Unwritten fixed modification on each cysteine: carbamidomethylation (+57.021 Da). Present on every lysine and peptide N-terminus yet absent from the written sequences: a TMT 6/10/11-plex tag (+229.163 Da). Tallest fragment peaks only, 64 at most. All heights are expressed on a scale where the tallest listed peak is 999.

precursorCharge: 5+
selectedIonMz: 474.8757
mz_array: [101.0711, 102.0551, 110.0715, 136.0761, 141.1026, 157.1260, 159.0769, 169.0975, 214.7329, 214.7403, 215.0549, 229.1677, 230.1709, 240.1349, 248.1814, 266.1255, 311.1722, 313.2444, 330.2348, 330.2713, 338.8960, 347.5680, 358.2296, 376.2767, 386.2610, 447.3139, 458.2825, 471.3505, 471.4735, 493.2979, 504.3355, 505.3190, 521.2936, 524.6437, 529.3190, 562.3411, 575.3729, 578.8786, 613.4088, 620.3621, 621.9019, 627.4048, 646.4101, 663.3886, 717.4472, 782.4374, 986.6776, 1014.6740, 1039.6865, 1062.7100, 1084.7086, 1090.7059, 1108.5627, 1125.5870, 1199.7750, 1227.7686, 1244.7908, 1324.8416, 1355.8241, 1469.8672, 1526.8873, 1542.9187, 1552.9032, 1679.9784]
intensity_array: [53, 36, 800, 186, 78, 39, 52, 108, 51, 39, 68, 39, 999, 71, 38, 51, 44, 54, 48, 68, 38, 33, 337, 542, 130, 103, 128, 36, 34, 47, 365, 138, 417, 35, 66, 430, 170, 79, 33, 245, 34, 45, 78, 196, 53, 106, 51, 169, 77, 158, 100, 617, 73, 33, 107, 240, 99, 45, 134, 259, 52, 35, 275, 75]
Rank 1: QYVIKHQNTHTGEK [99%]
Formula: C97[13C]12H175N26[15N]3O29 | Monoisotopic mass: 2369.3424 Da | Error: -0.1 ppm | Matched intensity: 70% | Bond coverage: 11 of 13 | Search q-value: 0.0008 | Protein match: Zinc finger protein OZF (ZNF146, Q15072) | Position in protein: 57-70 | Neutral mass: 2369.342 Da
Explained peaks:
mz,ion
376.2767,y1
505.3190,y2
562.3411,y3
663.3886,y4
358.2296,b1
521.2936,b2
620.3621,b3
1090.7059,b5
1227.7686,b6
1355.8241,b7
1469.8672,b8
782.4374,y5-H2O
1125.5870,y8-H2O
1552.9032,b9-H2O
330.2348,a1
493.2979,a2
1062.7100,a5
1199.7750,a6
471.4735,precursor-NH3(5+)
159.0769,int(TG)
266.1255,int(HQ)
471.3505,int(IK)
101.0711,immonium Q
102.0551,immonium E
110.0715,immonium H
136.0761,immonium Y
230.1709,intact tag

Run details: The sample was taken from Homo sapiens. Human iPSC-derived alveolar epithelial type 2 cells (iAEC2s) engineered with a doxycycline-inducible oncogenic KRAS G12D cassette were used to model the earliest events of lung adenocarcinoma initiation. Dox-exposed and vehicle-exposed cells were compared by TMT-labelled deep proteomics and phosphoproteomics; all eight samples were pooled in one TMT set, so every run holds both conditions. Recorded for this sample: strain: iPSC line with NKX2-1 GFP and SFTPC tdTomato reporters; material: iPSC-derived alveolar epithelial type 2 cells; genotype: doxycycline-inducible KRAS G12D in AAVS1; extract: whole proteome; tmt mix: doxycycline vs vehicle. Peptides were produced with trypsin as the protease. Spectra from Q Exactive HF-X. Where isotope peaks gave a fragment's charge, it was converted to its singly charged m/z.